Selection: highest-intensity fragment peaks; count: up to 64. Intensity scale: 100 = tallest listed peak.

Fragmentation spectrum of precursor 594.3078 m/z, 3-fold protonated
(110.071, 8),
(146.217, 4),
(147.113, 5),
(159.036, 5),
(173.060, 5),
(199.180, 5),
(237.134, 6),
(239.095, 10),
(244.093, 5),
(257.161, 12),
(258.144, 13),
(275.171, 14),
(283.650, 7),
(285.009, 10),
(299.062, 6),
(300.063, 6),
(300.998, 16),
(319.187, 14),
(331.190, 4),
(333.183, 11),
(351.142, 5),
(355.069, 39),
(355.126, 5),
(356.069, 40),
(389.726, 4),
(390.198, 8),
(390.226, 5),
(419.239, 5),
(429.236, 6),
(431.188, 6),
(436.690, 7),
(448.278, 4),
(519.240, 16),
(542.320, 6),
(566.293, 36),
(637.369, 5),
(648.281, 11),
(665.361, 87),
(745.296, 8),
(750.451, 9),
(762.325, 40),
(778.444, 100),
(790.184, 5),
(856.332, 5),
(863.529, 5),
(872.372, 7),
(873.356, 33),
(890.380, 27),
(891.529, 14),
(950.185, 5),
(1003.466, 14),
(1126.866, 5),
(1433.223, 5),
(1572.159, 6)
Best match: HVK(+72.02)EVLIQNEEDQK (90%)
Modified residues: lactylation on K3; Calculated monoisotopic mass: 1779.9003 Da; Intensity explained: 71%; Cleavages seen: 11 of 13; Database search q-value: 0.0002; Residues whose order the peaks leave open: H1-V2, K3-E4
Interpreted peaks: 778.444 b6, 665.361 b5, 762.325 y6, 566.293 b4, 873.356 y7-NH3, 890.380 y7, 519.240 y4, 1003.466 y8, 891.529 b7, 275.171 y2, 258.144 y2-NH3, 257.161 y2-H2O, 333.183 b5^2, 648.281 y5, 750.451 a6, 110.071 imm. H, 390.198 y3, 745.296 y6-NH3, 283.650 b4^2, 436.690 y7-H2O^2, 872.372 y7-H2O, 429.236 int. VK(+72.02)E, 237.134 b2, 542.320 int. K(+72.02)EVL, 419.239 b3-H2O, 147.113 y1, 863.529 a7, 637.369 a5, 244.093 int. NE, 389.726 b6^2

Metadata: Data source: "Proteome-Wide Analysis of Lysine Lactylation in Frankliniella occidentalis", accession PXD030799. The sample material stems from Frankliniella sp. BIOUG14947-G11. Recorded for this sample: material: whole insect; extract: anti-lactyllysine immunoaffinity enrichment. Cleavage enzyme: trypsin. Which instrument and fragmentation? Q Exactive HF and HCD.